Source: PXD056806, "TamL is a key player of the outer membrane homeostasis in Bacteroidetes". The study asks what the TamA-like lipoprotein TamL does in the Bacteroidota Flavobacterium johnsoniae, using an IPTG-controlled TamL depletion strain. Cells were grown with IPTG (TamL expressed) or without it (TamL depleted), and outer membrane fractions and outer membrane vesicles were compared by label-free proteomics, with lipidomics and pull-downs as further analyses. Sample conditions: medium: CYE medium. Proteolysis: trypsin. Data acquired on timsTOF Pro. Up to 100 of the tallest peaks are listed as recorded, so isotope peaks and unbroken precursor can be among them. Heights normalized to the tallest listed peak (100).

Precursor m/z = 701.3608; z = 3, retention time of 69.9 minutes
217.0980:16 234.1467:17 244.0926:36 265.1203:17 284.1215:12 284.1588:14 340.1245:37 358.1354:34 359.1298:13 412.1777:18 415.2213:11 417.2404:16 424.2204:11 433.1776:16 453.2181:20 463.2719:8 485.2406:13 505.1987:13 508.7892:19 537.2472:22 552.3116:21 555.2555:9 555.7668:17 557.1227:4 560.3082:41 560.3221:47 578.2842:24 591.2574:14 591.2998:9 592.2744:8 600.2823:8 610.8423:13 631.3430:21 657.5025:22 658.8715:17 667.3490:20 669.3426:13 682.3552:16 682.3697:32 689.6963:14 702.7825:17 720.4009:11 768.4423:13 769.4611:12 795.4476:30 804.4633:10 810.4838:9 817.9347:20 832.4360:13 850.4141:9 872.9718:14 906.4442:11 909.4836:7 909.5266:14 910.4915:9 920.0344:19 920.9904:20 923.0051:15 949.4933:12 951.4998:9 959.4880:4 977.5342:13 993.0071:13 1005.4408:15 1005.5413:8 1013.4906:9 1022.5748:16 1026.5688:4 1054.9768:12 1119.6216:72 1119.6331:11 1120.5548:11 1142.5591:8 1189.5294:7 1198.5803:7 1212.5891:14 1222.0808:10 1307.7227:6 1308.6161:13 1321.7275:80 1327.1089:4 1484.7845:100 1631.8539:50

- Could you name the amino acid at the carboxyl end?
  Arginine, R.

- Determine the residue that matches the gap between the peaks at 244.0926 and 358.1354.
  The spacing of 114.0428 matches asparagine (N), whose residue mass is 114.0429.

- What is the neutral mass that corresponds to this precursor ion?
  It is 2101.061 Da, since (m/z − 1.00728) × 3 gives that value.

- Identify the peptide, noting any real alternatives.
  ENNIFYTTPINIQHEIR
Confidence: 0.99

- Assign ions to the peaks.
  417.2404 -> y3; 682.3697 -> y5; 795.4476 -> y6; 909.4836 -> y7; 1022.5748 -> y8; 1119.6216 -> y9; 560.3221 -> y9^2+; 610.8423 -> y10^2+; 1321.7275 -> y11; 1484.7845 -> y12; 1631.8539 -> y13; 872.9718 -> y14^2+; 244.0926 -> b2; 358.1354 -> b3; 1005.5413 -> y8-NH3; 920.9904 -> y15-H2O^2+; 340.1245 -> b3-H2O; 600.2823 -> b5-H2O; 265.1203 -> int(YT); 424.2204 -> int(IFY)

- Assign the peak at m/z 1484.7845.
  The ion y12 accounts for m/z 1484.7845: the last 12 residues (YTTPINIQHEIR), charge 1+.

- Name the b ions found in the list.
  b2 and b3.